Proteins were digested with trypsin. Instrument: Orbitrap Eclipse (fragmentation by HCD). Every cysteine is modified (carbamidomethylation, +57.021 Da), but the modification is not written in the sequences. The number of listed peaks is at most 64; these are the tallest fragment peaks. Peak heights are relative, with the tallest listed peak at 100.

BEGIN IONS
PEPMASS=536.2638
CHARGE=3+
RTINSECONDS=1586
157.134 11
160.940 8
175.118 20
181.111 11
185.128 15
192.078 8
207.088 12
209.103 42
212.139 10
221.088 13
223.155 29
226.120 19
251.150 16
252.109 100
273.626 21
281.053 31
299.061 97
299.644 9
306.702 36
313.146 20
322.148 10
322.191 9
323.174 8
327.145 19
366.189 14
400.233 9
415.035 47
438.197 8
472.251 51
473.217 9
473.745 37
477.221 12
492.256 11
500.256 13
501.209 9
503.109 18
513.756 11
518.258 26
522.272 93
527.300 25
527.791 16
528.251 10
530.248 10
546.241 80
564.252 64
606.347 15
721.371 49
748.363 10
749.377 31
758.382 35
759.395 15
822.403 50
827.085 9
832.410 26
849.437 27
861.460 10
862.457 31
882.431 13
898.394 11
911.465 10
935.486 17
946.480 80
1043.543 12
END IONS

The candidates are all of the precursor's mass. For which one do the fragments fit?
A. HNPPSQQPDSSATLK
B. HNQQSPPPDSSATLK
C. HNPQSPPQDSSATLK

HNPQSPPQDSSATLK, choice C. Count of matched b and y ions: 5 for A, 3 for B and 10 for C.

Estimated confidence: almost certain
Fragment annotation: 252.109 b2, 273.626 b5-18(2+), 322.148 b6-18(2+), 323.174 int PPQ, 438.197 int PPQD, 473.745 y9(2+), 477.221 b4, 513.756 y10-17(2+), 522.272 y10(2+), 546.241 b5-18, 564.252 b5, 606.347 y6, 721.371 y7, 832.410 y8-17, 849.437 y8, 946.480 y9, 1043.543 y10